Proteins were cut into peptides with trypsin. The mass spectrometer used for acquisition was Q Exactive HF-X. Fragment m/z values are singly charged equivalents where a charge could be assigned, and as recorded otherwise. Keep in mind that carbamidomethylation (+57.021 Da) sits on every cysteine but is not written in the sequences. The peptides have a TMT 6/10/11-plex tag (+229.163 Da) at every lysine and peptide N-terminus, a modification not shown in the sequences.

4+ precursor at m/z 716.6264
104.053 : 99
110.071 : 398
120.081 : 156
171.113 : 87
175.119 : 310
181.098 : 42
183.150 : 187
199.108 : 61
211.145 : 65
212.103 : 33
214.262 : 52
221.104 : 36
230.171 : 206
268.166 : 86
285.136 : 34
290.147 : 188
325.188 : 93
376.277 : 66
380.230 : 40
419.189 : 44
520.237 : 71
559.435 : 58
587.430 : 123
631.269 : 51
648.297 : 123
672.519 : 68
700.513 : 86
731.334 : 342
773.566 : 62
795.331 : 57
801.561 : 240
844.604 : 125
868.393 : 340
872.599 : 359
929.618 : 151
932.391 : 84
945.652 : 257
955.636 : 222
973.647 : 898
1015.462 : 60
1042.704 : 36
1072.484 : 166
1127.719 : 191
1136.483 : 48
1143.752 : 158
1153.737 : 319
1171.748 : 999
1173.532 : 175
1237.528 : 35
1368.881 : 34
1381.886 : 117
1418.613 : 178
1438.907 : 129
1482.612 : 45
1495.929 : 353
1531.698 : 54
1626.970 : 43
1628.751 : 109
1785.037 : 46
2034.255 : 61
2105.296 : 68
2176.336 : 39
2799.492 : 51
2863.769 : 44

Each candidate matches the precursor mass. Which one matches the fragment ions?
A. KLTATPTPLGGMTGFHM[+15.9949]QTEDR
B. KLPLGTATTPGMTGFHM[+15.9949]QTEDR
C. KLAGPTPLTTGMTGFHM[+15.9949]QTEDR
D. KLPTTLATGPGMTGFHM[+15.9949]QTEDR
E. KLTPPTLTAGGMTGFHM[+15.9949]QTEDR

Answer A: KLTATPTPLGGMTGFHM[+15.9949]QTEDR.

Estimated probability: 99%
Annotation: 104.053 (M immonium), 110.071 (H immonium), 120.081 (F immonium), 171.113 (int. LG), 175.119 (y1), 181.098 (int. TP-H2O), 183.150 (int. PL-CO), 199.108 (int. TP), 211.145 (int. PL), 230.171 (intact tag), 268.166 (int. PLG), 285.136 (int. FH), 290.147 (y2), 325.188 (int. PLGG), 419.189 (y3), 520.237 (y4), 559.435 (a1), 587.430 (b1), 631.269 (y5-NH3), 648.297 (y5), 672.519 (a2), 700.513 (b2), 731.334 (y6-CH4SO), 773.566 (a3), 795.331 (y6), 801.561 (b3), 844.604 (a4), 868.393 (y7-CH4SO), 872.599 (b4), 932.391 (y7), 945.652 (a5), 955.636 (b5-H2O), 973.647 (b5), 1015.462 (y8-CH4SO), 1072.484 (y9-CH4SO), 1136.483 (y9), 1143.752 (a7), 1153.737 (b7-H2O), 1171.748 (b7), 1173.532 (y10-CH4SO), 1237.528 (y10), 1381.886 (b9), 1418.613 (y13-CH4SO), 1438.907 (b10), 1482.612 (y13), 1495.929 (b11), 1531.698 (y14-CH4SO), 1626.970 (b12), 1628.751 (y15-CH4SO), 1785.037 (b14)